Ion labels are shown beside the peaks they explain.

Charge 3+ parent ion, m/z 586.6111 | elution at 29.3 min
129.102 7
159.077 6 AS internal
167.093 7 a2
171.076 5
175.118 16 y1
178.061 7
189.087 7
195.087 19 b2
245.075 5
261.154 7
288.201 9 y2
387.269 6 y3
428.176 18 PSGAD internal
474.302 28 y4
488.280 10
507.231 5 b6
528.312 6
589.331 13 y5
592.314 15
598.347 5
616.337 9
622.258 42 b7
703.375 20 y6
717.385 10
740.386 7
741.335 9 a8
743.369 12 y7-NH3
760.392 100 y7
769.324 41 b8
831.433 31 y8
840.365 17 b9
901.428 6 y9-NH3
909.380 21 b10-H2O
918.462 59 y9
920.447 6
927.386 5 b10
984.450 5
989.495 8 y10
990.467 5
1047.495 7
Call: GHPSGADFASAGNDSVIR, near certain
Mods: none | Matched intensity: 80% | Bonds covered: 13 of 17 | From protein: Uncharacterized protein (SMACR_01567, A0A8S9A1I9) | Taxon: Sordaria macrospora | Neutral mass: 1756.811 Da | Order not fixed by the main ion series: G1-H2, P3-A6

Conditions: This sample is of Sordaria macrospora origin. Conditions of this sample: strain: R19027 (wild type); genotype: wild type; genome: PRJNA391581; material: mycelium; time: 7 days; medium: BMM liquid medium; method: trypsin digestion, pH 8. Enzymatic digestion was performed using trypsin.